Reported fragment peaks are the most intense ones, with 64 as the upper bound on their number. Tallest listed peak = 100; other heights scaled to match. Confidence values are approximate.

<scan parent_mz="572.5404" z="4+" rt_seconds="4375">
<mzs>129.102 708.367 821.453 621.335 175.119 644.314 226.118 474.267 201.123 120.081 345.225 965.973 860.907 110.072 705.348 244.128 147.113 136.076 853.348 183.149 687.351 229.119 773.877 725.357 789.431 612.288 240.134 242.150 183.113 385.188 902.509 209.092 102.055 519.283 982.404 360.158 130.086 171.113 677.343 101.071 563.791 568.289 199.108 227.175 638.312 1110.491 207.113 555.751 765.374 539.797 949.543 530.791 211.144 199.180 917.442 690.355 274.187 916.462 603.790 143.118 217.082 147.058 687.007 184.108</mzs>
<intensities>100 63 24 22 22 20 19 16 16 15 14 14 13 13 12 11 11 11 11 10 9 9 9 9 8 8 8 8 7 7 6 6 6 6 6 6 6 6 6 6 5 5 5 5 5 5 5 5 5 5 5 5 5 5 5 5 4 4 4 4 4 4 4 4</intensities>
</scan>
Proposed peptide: IDKPLC(+71.04)HSEDEKLSFEAVR
Assignment confidence: probable, 90%
Modified residues: propionamide on C6; Elemental formula: C99H159N27O33S; Explained intensity: 55%; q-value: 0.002; Protein: Stromal interaction molecule 1 (Stim1, P70302); Stretches of unproven order: S8-D10
Peak annotations: y1 at 175.12, y2 at 274.19, y3 at 345.23, y4 at 474.27, y5 at 621.34, y6 at 708.37, y7 at 821.45, y8 at 949.54, y9²⁺ at 539.80, y12²⁺ at 705.35, y13²⁺ at 773.88, y14²⁺ at 860.91, y15²⁺ at 917.44, y16²⁺ at 965.97, y16³⁺ at 644.31, y17³⁺ at 687.01, y18³⁺ at 725.36, b2 at 229.12, y6-H2O at 690.36, y9-H2O²⁺ at 530.79, a2 at 201.12, precursor-NH3⁴⁺ at 568.29, internal AV-CO at 143.12, internal AV at 171.11, internal PL-CO at 183.15, internal PL at 211.14, internal SE at 217.08, internal DK at 244.13, internal PLC(+71.04) at 385.19, Imm-E at 102.06, Imm-H at 110.07, Imm-F at 120.08

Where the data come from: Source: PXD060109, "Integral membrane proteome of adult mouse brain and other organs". Species sampled: Mus musculus. Recorded for this sample: genotype: wild type; material: skeletal muscle; extract: integral membrane fraction (carbonate-extracted); time: adult. enzyme=trypsin.